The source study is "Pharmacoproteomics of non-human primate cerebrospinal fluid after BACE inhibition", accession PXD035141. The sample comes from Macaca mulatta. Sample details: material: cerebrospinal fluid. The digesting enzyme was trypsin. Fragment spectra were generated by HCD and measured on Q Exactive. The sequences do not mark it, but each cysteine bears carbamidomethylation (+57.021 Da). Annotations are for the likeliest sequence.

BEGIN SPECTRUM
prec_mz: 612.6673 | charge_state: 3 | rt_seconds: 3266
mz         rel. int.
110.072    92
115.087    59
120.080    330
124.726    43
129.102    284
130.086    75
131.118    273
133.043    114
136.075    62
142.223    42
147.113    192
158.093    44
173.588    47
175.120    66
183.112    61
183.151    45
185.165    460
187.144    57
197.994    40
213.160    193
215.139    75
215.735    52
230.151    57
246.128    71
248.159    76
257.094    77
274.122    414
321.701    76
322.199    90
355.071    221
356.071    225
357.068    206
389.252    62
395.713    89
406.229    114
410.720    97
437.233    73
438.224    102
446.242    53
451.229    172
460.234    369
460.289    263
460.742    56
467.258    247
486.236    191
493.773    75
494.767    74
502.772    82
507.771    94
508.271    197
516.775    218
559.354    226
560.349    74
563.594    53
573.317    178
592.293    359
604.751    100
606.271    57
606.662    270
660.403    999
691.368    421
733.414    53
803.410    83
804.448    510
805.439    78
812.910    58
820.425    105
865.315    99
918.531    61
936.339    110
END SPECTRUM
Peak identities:
110.072 → immonium H
129.102 → y1-H2O
130.086 → y1-NH3
147.113 → y1
185.165 → a2
213.160 → b2
230.151 → y2-H2O
248.159 → y2
406.229 → y4
451.229 → b8-H2O++
460.234 → b8++
507.771 → b9-H2O++
516.775 → b9++
573.317 → b10++
592.293 → y6
606.662 → precursor-H2O+++
691.368 → y7
803.410 → y15-H2O++
804.448 → y8
Peptide: VLEHTTHTLLVGESATK (0.99)
Modified residues: none
Precursor error: +0.6 ppm
Share of listed intensity explained: 39%
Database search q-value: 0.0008
Observed mass: 1834.980 Da
Order not shown by the fragments: V1-L2, E3-T8, G12-E13, S14-A15